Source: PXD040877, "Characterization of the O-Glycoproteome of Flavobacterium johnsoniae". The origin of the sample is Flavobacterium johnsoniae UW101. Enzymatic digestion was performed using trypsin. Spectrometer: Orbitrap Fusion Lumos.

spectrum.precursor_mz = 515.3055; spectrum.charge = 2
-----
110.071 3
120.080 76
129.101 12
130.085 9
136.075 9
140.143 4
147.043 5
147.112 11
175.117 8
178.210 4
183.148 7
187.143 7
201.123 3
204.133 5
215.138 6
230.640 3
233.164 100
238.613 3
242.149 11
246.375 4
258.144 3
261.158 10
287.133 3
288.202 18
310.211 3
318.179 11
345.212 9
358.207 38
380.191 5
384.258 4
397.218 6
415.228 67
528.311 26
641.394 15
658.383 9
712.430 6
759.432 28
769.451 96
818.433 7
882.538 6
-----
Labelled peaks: 147.112 = y1 +K | 204.133 = y2 +G | 358.207 = y4 +PG | 415.228 = y5 +G | 528.311 = y6 +I | 641.394 = y7 +L | 712.430 = y8 +A | 882.538 = y10 +IG | 261.158 = b2 +FI | 318.179 = b3 +G | 769.451 = b8 | 129.101 = y1-H2O | 130.085 = y1-NH3 | 233.164 = a2 | 242.149 = int IGA | 120.080 = immonium F
Top candidate: FIGALIGPGGK (confidence 0.99)
Molecular formula: C49H80N12O12 | Monoisotopic mass: 1028.6019 Da | Share of listed intensity explained: 75% | Source protein: Polyribonucleotide nucleotidyltransferase (pnp, A5FJZ1) | Protein's organism: Flavobacterium johnsoniae | Measured neutral mass: 1028.596 Da | Termini: one end was not made by the enzyme | Order not fixed by the main ion series: none